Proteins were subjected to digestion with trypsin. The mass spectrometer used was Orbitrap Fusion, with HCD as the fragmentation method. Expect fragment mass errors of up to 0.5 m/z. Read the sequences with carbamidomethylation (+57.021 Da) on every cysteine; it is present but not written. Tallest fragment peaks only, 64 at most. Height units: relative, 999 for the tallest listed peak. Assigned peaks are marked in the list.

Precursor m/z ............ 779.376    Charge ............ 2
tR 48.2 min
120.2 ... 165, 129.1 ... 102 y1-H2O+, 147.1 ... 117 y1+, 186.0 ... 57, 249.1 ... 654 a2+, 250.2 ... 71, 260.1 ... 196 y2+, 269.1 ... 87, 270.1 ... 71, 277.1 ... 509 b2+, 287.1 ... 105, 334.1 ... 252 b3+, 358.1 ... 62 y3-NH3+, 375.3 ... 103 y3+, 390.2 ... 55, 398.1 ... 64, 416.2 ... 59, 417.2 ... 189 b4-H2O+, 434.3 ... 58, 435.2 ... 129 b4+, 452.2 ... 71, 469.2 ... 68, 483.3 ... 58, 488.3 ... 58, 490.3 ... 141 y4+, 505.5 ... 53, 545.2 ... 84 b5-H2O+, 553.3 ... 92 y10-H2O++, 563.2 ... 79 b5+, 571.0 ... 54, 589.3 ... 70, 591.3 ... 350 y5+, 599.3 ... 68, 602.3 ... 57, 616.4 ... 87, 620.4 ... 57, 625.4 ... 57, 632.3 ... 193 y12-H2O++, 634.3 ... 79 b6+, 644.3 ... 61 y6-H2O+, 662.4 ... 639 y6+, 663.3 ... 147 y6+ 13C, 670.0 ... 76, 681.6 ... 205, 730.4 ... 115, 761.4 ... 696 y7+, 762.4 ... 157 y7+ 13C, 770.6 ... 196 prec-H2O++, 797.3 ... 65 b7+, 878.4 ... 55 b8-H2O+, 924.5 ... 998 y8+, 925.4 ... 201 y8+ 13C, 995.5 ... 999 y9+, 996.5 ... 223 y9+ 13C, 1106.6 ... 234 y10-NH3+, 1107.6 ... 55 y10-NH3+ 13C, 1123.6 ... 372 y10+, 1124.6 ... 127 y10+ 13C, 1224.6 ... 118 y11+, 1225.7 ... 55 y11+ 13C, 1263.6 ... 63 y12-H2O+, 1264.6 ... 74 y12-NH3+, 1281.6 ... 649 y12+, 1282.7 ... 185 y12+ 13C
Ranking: {"FEGTQAYVATDDLK": "99%"}
PTMs: none; Theoretical neutral mass: 1556.7359 Da; Share of listed intensity explained: 83%; Backbone bonds with an ion: 12 of 13; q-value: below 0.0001; Observed mass: 1556.737 Da; Order taken from the database: F1-E2